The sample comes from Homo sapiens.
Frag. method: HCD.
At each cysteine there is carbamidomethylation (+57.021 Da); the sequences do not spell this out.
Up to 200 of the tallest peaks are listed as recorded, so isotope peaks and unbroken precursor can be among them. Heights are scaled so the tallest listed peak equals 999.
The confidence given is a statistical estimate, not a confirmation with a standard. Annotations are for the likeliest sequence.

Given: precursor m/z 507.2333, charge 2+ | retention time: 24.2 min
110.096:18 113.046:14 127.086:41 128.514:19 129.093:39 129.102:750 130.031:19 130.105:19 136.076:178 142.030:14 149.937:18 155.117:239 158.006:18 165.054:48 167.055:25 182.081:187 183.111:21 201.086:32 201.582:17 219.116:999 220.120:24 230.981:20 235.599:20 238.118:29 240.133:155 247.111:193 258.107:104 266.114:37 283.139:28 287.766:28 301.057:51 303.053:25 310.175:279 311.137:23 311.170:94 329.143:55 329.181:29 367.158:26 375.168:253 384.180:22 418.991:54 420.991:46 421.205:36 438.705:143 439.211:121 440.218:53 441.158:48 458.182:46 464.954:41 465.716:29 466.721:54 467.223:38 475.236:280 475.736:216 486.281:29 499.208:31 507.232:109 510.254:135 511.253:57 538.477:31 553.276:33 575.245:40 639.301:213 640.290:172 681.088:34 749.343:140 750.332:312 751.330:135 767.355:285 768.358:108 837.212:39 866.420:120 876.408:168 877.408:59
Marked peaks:
m/z 182.081: y1
m/z 310.175: y2
m/z 510.254: y4
m/z 639.301: y5
m/z 767.355: y6
m/z 384.180: y6++
m/z 866.420: y7
m/z 247.111: b2
m/z 375.168: b3
m/z 575.245: b5
m/z 421.205: y3-H2O
m/z 749.343: y6-H2O
m/z 750.332: y6-NH3
m/z 183.111: b2-CH4SO
m/z 311.170: b3-CH4SO
m/z 511.253: b5-CH4SO
m/z 640.290: b6-CH4SO
m/z 219.116: a2
m/z 475.236: p-CH4SO++
m/z 507.232: p++
m/z 201.086: internal EA
m/z 258.107: internal QE
m/z 311.137: internal QEA-H2O
m/z 329.143: internal QEA
m/z 329.181: internal AEK
m/z 136.076: imm Y
m/z 220.120: a2 isotope
m/z 475.736: p-CH4SO++ isotope
m/z 751.330: y6-NH3 isotope
m/z 768.358: y6 isotope
Candidates, best first: {"M(ox)VQEAEKY": 0.99}
Modifications: oxidation on M1
Calculated monoisotopic mass: 1012.4535 Da
Neutral mass: 1012.452 Da
Order not fixed by the main ion series: none